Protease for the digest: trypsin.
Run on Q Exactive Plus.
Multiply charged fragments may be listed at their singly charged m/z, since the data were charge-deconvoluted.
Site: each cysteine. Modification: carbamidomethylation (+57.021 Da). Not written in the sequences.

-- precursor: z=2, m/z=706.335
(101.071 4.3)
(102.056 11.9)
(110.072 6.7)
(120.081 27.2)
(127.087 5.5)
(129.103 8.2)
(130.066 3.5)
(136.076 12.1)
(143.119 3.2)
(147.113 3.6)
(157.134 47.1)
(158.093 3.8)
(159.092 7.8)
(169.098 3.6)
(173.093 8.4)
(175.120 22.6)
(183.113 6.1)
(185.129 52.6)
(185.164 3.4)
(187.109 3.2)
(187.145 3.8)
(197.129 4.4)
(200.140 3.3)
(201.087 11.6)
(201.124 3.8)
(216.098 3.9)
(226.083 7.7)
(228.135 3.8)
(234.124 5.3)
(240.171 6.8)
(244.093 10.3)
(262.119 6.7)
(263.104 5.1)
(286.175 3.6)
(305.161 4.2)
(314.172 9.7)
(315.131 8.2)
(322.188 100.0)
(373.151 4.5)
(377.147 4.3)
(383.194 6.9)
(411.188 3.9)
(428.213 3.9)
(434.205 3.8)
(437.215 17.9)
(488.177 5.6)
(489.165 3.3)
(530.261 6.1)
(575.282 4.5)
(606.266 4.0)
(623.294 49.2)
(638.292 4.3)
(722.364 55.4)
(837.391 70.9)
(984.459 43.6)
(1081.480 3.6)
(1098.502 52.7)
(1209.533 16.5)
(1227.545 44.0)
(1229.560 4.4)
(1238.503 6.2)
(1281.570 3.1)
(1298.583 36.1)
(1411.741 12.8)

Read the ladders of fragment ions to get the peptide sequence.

The precursor m/z of 706.335 at charge 2+ translates to a neutral mass of 1410.655 Da.

Reading from the C-terminal end, the y series starts at water plus a proton (19.018):
y1 175.120: +156.102 = R
y2 322.188: +147.068 = F
y3 437.215: +115.027 = D
y4 623.294: +186.079 = W
y5 722.364: +99.070 = V
y6 837.391: +115.027 = D
y7 984.459: +147.068 = F
y8 1098.502: +114.043 = N
y9 1227.545: +129.043 = E
y10 1298.583: +71.038 = A
From the last y ion to the whole peptide (MH+): 113.08 = L/I

b ladder from the N-terminus, baseline proton = 1.007:
b2 185.129: +184.122 = a gap that fits A + L/I (order open)
b3 314.172: +129.043 = E
b4 428.213: +114.041 = N
b5 575.282: +147.069 = F

The peptide assignment is IAENFDVWDFR, for which the calculated mass is 1410.657 Da. The steps do not tell L from I, so the letters chosen there are not shown by the ladders.

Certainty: secure
Assignments: y(1) (175.120); y(2) (322.188); y(3) (437.215); y(4) (623.294); y(5) (722.364); y(6) (837.391); y(7) (984.459); y(8) (1098.502); y(9) (1227.545); y(10) (1298.583); b(2) (185.129); b(3) (314.172); b(4) (428.213); b(5) (575.282); y(1)-NH3 (158.093); y(2)-NH3 (305.161); y(4)-NH3 (606.266); y(8)-NH3 (1081.480); y(9)-H2O (1209.533); b(4)-NH3 (411.188); a(2) (157.134); a(3) (286.175); int. AE-CO (173.093); int. AE (201.087); int. EN-CO (216.098); int. EN-H2O (226.083); int. NF-CO (234.124); int. EN (244.093); int. NF (262.119); int. FD (263.104); int. AEN (315.131); int. NFD (377.147); imm E (102.056); imm F (120.081); imm W (159.092)